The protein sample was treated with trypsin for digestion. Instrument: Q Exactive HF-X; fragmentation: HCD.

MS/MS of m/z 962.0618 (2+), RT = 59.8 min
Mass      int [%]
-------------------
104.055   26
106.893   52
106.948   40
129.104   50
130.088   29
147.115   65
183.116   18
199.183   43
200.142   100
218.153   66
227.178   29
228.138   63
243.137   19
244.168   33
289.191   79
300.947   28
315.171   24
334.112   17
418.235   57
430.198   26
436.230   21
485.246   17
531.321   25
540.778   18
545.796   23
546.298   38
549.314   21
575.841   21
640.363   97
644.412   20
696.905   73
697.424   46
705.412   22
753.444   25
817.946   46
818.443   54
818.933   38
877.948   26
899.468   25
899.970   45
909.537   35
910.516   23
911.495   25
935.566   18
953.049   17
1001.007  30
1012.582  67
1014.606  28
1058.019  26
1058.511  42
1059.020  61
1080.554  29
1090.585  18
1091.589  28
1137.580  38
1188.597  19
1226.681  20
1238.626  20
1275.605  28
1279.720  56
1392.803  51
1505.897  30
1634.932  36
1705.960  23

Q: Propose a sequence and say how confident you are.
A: GSGLILRPDVAAELIEAAK
Conf.: 0.99

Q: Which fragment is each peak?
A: y1-H2O (129.10); y1-NH3 (130.09); y1 (147.12); y2-H2O (200.14); y2 (218.15); y3 (289.19); b4 (315.17); y4 (418.24); y5 (531.32); b12^2+ (575.84); b13^2+ (640.36); y6 (644.41); b14^2+ (696.91); b15^2+ (753.44); precursor-H2O^2+ (953.05); y10 (1014.61); y12 (1226.68); b13 (1279.72); b14 (1392.80); b15 (1505.90); b16 (1634.93); b17 (1705.96)

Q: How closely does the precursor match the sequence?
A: Expected m/z 962.0491; deviation +13.2 ppm.

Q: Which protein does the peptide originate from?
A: tRNA-dihydrouridine synthase (MX635_12340, A0AAW8RCL1, Carnobacterium divergens), residues 116 to 134; the same sequence is also encoded elsewhere (other genes: 1).